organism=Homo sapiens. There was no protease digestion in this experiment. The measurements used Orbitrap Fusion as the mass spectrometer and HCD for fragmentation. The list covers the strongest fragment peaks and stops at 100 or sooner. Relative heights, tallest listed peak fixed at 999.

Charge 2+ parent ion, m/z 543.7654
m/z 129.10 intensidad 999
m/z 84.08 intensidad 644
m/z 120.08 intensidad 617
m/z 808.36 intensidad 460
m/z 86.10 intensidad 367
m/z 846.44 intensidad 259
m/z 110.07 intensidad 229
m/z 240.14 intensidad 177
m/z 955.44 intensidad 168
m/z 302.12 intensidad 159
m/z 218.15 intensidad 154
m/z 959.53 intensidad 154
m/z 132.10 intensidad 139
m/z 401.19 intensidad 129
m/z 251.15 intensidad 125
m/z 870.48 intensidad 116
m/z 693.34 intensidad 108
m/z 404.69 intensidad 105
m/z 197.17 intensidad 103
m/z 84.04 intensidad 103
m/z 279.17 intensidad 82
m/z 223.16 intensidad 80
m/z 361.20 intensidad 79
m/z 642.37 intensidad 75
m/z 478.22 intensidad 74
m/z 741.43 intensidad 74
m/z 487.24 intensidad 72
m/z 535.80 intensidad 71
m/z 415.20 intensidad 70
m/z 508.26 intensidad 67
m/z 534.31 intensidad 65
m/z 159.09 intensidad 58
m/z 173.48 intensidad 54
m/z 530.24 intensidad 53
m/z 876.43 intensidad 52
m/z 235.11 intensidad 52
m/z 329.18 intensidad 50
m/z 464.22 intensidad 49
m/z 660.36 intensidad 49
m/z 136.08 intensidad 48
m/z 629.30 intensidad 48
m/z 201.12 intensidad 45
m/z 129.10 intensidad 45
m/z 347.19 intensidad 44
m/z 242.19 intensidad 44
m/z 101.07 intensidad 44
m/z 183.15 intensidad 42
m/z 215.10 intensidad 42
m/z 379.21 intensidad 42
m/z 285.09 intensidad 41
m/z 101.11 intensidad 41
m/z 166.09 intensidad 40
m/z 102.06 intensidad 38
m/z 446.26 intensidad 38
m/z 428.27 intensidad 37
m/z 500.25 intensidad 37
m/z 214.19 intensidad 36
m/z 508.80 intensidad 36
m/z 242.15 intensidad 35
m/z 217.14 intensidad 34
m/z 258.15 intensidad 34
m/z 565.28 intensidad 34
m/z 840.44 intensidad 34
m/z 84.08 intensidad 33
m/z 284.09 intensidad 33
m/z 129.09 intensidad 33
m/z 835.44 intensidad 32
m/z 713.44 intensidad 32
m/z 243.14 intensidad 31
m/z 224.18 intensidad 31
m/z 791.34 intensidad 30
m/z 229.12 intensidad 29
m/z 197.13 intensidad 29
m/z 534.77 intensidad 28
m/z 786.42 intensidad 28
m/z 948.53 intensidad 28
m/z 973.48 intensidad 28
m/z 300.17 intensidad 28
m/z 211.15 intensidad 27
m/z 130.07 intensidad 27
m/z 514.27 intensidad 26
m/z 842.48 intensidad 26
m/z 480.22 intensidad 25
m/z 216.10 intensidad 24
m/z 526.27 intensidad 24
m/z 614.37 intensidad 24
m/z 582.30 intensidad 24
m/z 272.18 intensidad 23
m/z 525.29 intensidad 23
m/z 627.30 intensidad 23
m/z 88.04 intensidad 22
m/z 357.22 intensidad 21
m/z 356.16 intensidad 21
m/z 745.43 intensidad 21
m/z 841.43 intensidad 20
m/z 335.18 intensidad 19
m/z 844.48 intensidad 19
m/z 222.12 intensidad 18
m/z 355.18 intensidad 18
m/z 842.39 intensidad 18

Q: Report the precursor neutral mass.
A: Applying (m/z − 1.00728) × 2 yields 1085.516 Da.

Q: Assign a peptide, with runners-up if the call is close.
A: HLQEGQDFL (prob. 99%)

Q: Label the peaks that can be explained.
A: 132.10 y1; 279.17 y2; 251.15 b2; 379.21 b3; 508.26 b4; 565.28 b5; 693.34 b6; 808.36 b7; 404.69 b7(2+); 955.44 b8; 478.22 b8(2+); 361.20 b3-18; 791.34 b7-17; 223.16 a2; 84.04 E-18 immonium; 86.10 L/I immonium; 88.04 D immonium; 101.07 Q immonium; 102.06 E immonium; 110.07 H immonium; 120.08 F immonium

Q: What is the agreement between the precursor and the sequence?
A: The calculated m/z is 543.7644, so the error is +1.9 ppm.

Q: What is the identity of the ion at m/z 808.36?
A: What appears at m/z 808.36 is b7, namely the first 7 residues (HLQEGQD), charge 1+.